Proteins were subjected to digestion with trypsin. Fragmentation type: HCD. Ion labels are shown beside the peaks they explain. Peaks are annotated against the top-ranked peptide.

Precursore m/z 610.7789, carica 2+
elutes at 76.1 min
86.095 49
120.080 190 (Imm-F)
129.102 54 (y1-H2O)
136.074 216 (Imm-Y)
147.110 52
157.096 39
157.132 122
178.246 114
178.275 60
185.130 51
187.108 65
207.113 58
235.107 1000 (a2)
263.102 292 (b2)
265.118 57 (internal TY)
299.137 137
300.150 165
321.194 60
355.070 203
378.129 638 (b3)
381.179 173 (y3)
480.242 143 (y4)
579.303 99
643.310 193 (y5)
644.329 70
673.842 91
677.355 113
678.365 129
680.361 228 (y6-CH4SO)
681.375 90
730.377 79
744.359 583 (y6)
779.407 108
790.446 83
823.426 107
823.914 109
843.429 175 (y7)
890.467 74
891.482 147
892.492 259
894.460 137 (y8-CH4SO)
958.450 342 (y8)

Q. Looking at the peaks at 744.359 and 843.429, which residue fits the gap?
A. Spacing 99.070 -> valine (V), residue mass 99.068.

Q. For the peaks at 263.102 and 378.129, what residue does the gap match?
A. It works out to 115.027, which fits aspartate (D) (residue mass 115.027).

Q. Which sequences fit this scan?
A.
  DFDVTYVM[Oxidation]SK [99%]

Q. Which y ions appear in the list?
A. y3, y4, y5, y6, y7 and y8.

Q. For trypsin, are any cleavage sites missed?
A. No, none.